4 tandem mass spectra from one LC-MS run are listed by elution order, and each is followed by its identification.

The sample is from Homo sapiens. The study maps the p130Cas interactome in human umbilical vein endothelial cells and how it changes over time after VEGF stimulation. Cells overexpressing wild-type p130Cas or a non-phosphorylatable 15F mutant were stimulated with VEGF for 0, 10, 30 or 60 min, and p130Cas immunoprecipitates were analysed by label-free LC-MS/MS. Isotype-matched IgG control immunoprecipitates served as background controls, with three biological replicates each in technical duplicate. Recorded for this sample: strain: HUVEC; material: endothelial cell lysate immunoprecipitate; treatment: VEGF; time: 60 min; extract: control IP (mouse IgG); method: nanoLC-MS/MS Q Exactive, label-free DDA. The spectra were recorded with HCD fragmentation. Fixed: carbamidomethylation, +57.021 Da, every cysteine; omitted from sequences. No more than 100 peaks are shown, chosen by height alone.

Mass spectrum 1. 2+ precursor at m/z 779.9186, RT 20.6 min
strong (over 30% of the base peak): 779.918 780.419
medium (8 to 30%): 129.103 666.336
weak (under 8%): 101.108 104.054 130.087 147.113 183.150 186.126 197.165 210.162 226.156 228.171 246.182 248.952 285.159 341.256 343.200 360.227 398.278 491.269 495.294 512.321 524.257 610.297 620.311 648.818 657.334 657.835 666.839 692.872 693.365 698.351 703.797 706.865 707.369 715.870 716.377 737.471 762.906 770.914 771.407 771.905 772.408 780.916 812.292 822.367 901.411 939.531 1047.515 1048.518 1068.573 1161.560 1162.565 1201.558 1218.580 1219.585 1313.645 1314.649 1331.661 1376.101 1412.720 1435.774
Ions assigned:
- y1 +K, 147.113
- y2 +V, 246.182
- y3 +N, 360.227
- y4 +M, 491.269
- y5 +E, 620.311
- y7 +SD, 822.367
- y9 +PK, 1047.515
- y9^2, 524.257
- y10 +N, 1161.560
- y11 +G, 1218.580
- y12 +L, 1331.661
- y12^2, 666.336
- y13^2 +V, 715.870
- b2 +KV, 228.171
- b3 +L, 341.256
- b4 +G, 398.278
- b5 +N, 512.321
- b7 +PK, 737.471
- b9 +SD, 939.531
- b10 +E, 1068.573
- b12 +MN, 1313.645
- b12^2, 657.334
- b13 +V, 1412.720
- b13^2, 706.865
- y1-H2O, 129.103
- y1-NH3, 130.087
- y3-NH3, 343.200
- y11-NH3, 1201.558
- b2-H2O, 210.162
- b5-NH3, 495.294
- b12-NH3^2, 648.818
- b13-NH3^2, 698.351
- a1, 101.108
- precursor-H2O^2, 770.914
- precursor-NH3^2, 771.407
- precursor^2, 779.918
- internal-PK, 226.156
- internal-LGN, 285.159
- imm(M), 104.054
- b12^2 13C, 657.835
- y12^2 13C, 666.839
- b13^2 13C, 707.369
- y13^2 13C, 716.377
- precursor-NH3^2 13C, 771.905
- precursor-NH3^2 13C2, 772.408
- precursor^2 13C, 780.419
- precursor^2 13C2, 780.916
- y9 13C, 1048.518
- y10 13C, 1162.565
- y11 13C, 1219.585
- b12 13C, 1314.649
Proposed sequence: KVLGNPKSDEMNVK (confidence 99%)
Precursor mass error: +2.7 ppm
Protein: Myosin light polypeptide 6 (MYL6, P60660)

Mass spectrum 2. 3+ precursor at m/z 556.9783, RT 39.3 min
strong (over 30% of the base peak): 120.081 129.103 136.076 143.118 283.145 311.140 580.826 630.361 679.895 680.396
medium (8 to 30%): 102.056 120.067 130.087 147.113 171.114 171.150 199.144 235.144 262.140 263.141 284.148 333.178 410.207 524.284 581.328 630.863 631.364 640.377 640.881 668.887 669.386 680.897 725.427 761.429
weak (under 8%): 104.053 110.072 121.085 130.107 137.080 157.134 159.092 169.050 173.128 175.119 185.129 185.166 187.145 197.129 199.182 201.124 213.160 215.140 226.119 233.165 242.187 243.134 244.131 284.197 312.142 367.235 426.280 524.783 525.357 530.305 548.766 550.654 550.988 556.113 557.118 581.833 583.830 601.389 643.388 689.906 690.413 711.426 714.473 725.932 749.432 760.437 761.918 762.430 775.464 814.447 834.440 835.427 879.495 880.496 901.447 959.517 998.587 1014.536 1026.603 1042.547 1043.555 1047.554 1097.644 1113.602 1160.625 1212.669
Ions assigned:
- y1 +K, 147.113
- y2 +D, 262.140
- y3 +A, 333.178
- y8, 834.440
- y10 +GR, 1047.554
- y10^2, 524.284
- y11^2 +L, 580.826
- y12^2 +V, 630.361
- y13^2 +V, 679.895
- y14^2 +Y, 761.429
- b2 +FY, 311.140
- b3 +V, 410.207
- b14^2, 761.918
- y1-H2O, 129.103
- y1-NH3, 130.087
- y2-H2O, 244.131
- a2, 283.145
- internal-LG-CO, 143.118
- internal-IA-CO, 157.134
- internal-LG, 171.114
- internal-VV-CO, 171.150
- internal-SI-CO, 173.128
- internal-IA, 185.129
- internal-VL-CO, 185.166
- internal-VV, 199.144
- internal-SI, 201.124
- internal-VL, 213.160
- internal-YV-CO, 235.144
- internal-YV, 263.141
- internal-VLGR, 426.280
- imm(F), 120.081
- imm(Y), 136.076
- imm(F) 13C, 121.085
- y1-H2O 13C, 130.107
- imm(Y) 13C, 137.080
- a2 13C, 284.148
- b2 13C, 312.142
- y10^2 13C, 524.783
- y11^2 13C, 581.328
- y11^2 13C2, 581.833
- y12^2 13C, 630.863
- y12^2 13C2, 631.364
- y13^2 13C, 680.396
- y13^2 13C2, 680.897
Proposed sequence: FYVVLGRPGFSIADK (confidence 99%)
Precursor mass error: +5.7 ppm
Protein: Large ribosomal subunit protein uL5 (RPL11, P62913)

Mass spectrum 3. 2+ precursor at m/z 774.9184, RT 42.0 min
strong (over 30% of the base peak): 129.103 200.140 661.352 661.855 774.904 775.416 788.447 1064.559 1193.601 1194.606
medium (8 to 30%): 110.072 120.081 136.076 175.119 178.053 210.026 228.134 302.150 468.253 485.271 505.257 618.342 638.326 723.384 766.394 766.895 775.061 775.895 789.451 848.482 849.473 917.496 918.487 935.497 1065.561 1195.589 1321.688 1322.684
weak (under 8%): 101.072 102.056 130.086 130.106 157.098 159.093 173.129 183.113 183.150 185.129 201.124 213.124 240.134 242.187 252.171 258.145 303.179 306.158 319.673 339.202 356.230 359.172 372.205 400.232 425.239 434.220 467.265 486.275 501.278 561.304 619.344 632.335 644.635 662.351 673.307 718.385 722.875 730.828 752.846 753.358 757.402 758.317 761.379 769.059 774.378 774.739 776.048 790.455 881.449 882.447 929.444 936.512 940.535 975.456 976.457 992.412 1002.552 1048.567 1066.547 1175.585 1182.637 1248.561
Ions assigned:
- y1 +R, 175.119
- y2 +M, 306.158
- y3 +Q, 434.220
- y4 +A, 505.257
- y5 +L, 618.342
- y7 +GL, 788.447
- y8 +E, 917.496
- y9 +F, 1064.559
- y10 +E, 1193.601
- y11 +K, 1321.688
- y11^2, 661.352
- b2 +NL, 228.134
- b3 +K, 356.230
- b4 +E, 485.271
- b5 +F, 632.335
- b6 +E, 761.379
- y10-H2O, 1175.585
- b3-NH3, 339.202
- b4-H2O, 467.265
- b4-NH3, 468.253
- a2, 200.140
- precursor-NH3^2, 766.394
- internal-LA, 185.129
- internal-KE-H2O, 240.134
- internal-LK, 242.187
- internal-KE, 258.145
- imm(Q), 101.072
- imm(E), 102.056
- imm(F), 120.081
- b4 13C, 486.275
- y5 13C, 619.344
- y11^2 13C, 661.855
- y11^2 13C2, 662.351
- precursor-NH3^2 13C, 766.895
- y7 13C, 789.451
- y7 13C2, 790.455
- y9 13C, 1065.561
- y10 13C, 1194.606
- y11 13C, 1322.684
Proposed sequence: NLKEFEGLLAQMR (confidence 99%)
Precursor mass error: +6.0 ppm
Protein: LIM and calponin homology domains-containing protein 1 (LIMCH1, Q9UPQ0)

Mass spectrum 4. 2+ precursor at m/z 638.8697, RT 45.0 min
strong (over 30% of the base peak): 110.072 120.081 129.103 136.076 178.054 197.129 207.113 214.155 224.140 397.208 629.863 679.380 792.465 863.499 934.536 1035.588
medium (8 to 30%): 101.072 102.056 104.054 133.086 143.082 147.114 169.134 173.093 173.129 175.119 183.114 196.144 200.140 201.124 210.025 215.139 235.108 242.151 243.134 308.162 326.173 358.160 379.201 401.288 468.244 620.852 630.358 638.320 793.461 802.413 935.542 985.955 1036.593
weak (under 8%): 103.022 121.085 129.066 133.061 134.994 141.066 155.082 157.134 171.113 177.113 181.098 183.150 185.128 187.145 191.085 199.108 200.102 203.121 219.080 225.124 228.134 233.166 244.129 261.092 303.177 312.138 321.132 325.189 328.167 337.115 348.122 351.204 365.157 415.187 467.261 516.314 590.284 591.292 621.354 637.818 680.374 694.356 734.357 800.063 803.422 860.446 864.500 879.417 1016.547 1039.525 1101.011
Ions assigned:
- y1 +R, 175.119
- y3 +LL, 401.288
- y4 +D, 516.314
- y5 +Y, 679.380
- y6 +I, 792.465
- y7 +A, 863.499
- y8 +A, 934.536
- y9 +T, 1035.588
- b2 +QL, 242.151
- b2-H2O, 224.140
- b2-NH3, 225.124
- b3-H2O, 325.189
- b3-NH3, 326.173
- b4-NH3, 397.208
- b5-H2O, 467.261
- b5-NH3, 468.244
- a1, 101.072
- a2, 214.155
- precursor-H2O^2, 629.863
- internal-AA, 143.082
- internal-TA-H2O, 155.082
- internal-AI-CO, 157.134
- internal-TA, 173.093
- internal-AI, 185.128
- internal-LT-CO, 187.145
- internal-LT-H2O, 197.129
- internal-LT, 215.139
- internal-TAA, 244.129
- imm(Y), 136.076
- y7 13C, 864.500
- y8 13C, 935.542
- y9 13C, 1036.593
Proposed sequence: QLTAAIYDLLR (confidence 99%)
Precursor mass error: +4.8 ppm
Protein: Phosphatidylinositol 4-phosphate 3-kinase C2 domain-containing subunit alpha (PIK3C2A, O00443)